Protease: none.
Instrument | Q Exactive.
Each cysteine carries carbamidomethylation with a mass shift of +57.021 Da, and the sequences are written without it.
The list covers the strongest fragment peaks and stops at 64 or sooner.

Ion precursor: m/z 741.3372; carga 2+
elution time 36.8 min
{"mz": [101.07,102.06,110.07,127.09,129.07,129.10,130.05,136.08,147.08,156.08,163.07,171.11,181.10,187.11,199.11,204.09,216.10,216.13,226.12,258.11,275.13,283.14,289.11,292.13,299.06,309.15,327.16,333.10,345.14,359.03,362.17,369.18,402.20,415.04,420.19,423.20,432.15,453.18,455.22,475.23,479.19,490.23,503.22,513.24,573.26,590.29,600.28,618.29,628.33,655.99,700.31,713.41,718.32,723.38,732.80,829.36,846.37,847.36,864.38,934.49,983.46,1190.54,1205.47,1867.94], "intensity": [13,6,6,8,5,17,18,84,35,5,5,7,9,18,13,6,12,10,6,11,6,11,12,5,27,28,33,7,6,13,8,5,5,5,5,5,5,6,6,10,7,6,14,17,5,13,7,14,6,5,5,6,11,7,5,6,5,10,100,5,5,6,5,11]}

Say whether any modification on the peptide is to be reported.
Nope.

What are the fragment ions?
147.08 y1, 275.13 y2, 362.17 y3, 864.38 y8, 1190.54 y11, 129.07 b2, 292.13 b3, 490.23 b5, 618.29 b6, 130.05 y1-17, 258.11 y2-17, 345.14 y3-17, 846.37 y8-18, 847.36 y8-17, 600.28 b6-18, 101.07 a2, 590.29 a6, 171.11 PT-28 internal, 181.10 PT-18 internal, 199.11 PT internal, 216.10 SQ internal, 226.12 QP internal, 283.14 QPG internal, 309.15 PTQ-18 internal, 327.16 PTQ internal, 503.22 PGQGY internal, 136.08 immonium Y

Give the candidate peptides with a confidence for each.
#1 GAYPTQPGQGYSQQ, probability 0.99

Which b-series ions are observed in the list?
b2, b3, b5 and b6.

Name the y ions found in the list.
y1, y2, y3, y8 and y11.

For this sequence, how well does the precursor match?
The error is +1.1 ppm, given a calculated m/z of 741.3364.

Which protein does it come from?
RNA-binding protein FUS (Fus, P56959), residues 15 to 28 (other genes whose proteins hold it: 1).